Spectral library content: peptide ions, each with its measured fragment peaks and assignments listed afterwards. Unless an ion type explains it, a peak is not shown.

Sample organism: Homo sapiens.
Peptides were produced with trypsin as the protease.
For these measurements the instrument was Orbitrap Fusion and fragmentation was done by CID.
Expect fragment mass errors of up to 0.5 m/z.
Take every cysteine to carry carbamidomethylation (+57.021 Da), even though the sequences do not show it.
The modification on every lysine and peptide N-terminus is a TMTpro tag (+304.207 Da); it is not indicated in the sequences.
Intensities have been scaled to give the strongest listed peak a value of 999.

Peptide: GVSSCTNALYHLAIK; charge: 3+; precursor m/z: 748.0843
451.35: 787 y1, 541.42: 581 b8^2+, 564.43: 526 y2, 565.38: 118 y2 M+1, 598.10: 163 b9^2+,
635.42: 911 y3 or b4, 679.40: 105 b10^2+, 730.63: 139 y4-H2O, 804.58: 999 y11^2+ or b12^2+, 840.09: 866 b13^2+,
885.52: 213 y5, 896.60: 639 b14^2+, 1048.65: 131 y6, 1194.58: 174 b9, 1357.70: 297 b10,
1358.74: 123 b10 M+1
Conf.: high